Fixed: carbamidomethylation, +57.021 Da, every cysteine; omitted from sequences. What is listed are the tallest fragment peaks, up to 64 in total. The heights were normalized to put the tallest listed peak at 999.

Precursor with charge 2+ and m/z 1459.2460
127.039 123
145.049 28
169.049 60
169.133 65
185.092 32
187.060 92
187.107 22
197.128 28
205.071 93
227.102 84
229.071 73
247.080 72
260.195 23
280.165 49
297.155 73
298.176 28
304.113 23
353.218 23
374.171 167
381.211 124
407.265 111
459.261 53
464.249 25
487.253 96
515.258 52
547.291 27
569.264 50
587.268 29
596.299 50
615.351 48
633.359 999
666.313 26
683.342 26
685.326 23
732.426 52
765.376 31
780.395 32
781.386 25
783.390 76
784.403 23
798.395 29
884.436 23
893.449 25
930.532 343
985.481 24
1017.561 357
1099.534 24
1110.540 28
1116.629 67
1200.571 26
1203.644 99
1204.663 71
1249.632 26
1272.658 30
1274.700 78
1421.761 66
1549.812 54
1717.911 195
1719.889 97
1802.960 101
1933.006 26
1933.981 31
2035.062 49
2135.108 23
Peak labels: y2 +LK 260.195, y3 +F 407.265, y5 +PE 633.359, y6 +V 732.426, y8 +PT 930.532, y9 +S 1017.561, y10 +V 1116.629, y11 +S 1203.644, y12 +A 1274.700, y13 +F 1421.761, y14 +Q 1549.812, y16 +PA 1717.911, y18 +NT 1933.006, y20 +TT 2135.108, b2 +VS 187.107, b6 587.268, b8 +PV 783.390, b9 +T 884.436, b10 +T 985.481, b11 +N 1099.534, b12 +T 1200.571, y5-H2O 615.351, y24-NH3^2 1249.632, b6-H2O 569.264, b7-H2O 666.313, b8-H2O 765.376, internal PV-CO 169.133, internal SP 185.092, internal PV 197.128, internal PE 227.102, internal PVT-H2O 280.165, internal PAQ 297.155, internal PVT 298.176, internal SES 304.113, internal PEF 374.171, internal PSPV 381.211, internal PEFL 487.253, internal PAQFA 515.258
Sequence: VSESPSPVTTNTPAQFASVSPTVPEFLK (confident)
PTMs: none
Elemental formula: C131H205N31O44
Error: +0.6 ppm
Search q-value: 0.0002
Protein match: Myocardin-related transcription factor B (MRTFB, Q9ULH7)
Location: 206-233
Observed mass: 2916.477 Da
Residues the ladder does not order: V1-S2, E3-S6, P7-V8, P13-A14, P21-T22, P24-E25, L27-K28

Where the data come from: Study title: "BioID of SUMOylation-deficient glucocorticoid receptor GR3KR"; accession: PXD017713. Origin (species): Homo sapiens. Sample details: strain: Flp-In 293 T-REx; material: cells; genotype: BirA*-GR3KR SUMOylation-deficient glucocorticoid receptor (K277,293,703R), tetracycline-inducible; treatment: vehicle (ethanol); time: 6 h; extract: Strep-Tactin biotin pull-down. The digesting enzyme was trypsin. How were the spectra acquired? On LTQ Orbitrap Elite, using HCD.